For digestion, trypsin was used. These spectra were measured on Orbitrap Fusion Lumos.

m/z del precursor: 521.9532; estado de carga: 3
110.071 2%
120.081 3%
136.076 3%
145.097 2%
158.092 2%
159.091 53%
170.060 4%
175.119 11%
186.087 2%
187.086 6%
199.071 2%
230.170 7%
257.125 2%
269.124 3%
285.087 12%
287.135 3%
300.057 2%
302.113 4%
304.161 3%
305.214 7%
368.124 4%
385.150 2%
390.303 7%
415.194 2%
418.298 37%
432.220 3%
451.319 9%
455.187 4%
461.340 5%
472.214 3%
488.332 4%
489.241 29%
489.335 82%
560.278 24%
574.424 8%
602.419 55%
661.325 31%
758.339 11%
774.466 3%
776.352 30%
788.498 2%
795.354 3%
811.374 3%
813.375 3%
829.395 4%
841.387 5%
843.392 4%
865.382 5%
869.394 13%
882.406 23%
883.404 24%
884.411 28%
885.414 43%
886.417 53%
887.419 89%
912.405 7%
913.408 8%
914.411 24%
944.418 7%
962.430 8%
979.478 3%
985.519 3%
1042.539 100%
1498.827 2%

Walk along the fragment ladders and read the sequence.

Converting the precursor at m/z 521.9532 (3+) to neutral mass gives 1562.838 Da.

Series: y; read from: C-terminus; start: water plus a proton (19.018):
y1 175.119: +156.101 = R
y2 304.161: +129.042 = E
y3 432.220: +128.059 = Q
y4 489.241: +57.021 = G
y5 560.278: +71.037 = A
y6 661.325: +101.047 = T
y7 776.352: +115.027 = D
y8 962.430: +186.078 = W
Last y ion to MH+: 601.42 = residues not identified by this step

b ions: N-terminus first, starting mass one proton (1.007):
b1 418.298: +417.291 = L/I with the terminal +304.21
b2 489.335: +71.037 = A
b3 602.419: +113.084 = L/I
b4 788.498: +186.079 = W

The matching peptide is [+304.2071]-LAIWDTAGQER; 1562.838 Da is its calculated mass. The steps do not tell L from I, so the letters chosen there are not shown by the ladders.

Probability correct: 99%
Explained peaks: {"y1": 175.119, "y2": 304.161, "y3": 432.220, "y4": 489.241, "y5": 560.278, "y6": 661.325, "y7": 776.352, "y8": 962.430, "b1": 418.298, "b2": 489.335, "b3": 602.419, "b4": 788.498, "y1-NH3": 158.092, "y2-NH3": 287.135, "y3-NH3": 415.194, "y4-NH3": 472.214, "y7-H2O": 758.339, "y8-H2O": 944.418, "a1": 390.303, "a2": 461.340, "a3": 574.424, "GQ internal": 186.087, "AGQ internal": 257.125, "WD internal": 302.113, "imm W": 159.091, "intact tag": 305.214}